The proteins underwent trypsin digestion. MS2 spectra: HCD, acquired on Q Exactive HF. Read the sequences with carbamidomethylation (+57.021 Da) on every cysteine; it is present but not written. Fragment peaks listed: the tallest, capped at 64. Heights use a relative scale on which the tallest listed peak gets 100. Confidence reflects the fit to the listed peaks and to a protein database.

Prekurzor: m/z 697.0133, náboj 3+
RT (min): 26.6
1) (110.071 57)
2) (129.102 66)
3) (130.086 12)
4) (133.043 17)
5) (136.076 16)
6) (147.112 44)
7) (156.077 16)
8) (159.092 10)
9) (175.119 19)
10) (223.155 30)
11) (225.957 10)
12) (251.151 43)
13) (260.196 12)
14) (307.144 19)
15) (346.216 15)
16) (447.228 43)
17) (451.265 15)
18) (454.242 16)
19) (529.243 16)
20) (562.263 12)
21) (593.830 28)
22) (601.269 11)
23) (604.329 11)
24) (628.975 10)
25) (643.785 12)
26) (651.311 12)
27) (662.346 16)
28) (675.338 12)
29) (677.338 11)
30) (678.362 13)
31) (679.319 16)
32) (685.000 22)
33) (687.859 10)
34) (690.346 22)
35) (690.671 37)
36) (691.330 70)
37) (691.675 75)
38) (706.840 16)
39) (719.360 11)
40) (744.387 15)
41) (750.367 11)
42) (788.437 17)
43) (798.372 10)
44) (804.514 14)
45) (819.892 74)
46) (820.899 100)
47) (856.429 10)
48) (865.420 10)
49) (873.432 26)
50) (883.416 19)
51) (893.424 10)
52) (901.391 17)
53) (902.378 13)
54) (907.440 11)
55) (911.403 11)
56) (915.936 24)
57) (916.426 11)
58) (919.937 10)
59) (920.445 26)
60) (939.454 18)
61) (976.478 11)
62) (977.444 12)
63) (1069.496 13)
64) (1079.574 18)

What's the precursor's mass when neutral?
(m/z − 1.00728) × 3 = 2088.018 Da.

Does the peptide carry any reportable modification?
No, nothing to report.

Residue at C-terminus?
Lysine, written K.

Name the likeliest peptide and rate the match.
HLTVPESEKENYELLCK - 0.99

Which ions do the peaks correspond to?
110.07 (imm. H); 129.10 (y1-18); 130.09 (y1-17); 133.04 (imm. C(cam)); 136.08 (imm. Y); 147.11 (y1); 223.16 (a2); 251.15 (b2); 307.14 (y2); 447.23 (b8^2); 451.27 (b4); 662.35 (y5); 691.33 (precursor-17^3); 706.84 (y11^2); 819.89 (y13^2); 893.42 (b8); 919.94 (y15^2); 939.45 (y7); 976.48 (y16^2)

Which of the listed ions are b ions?
b2, b4 and b8.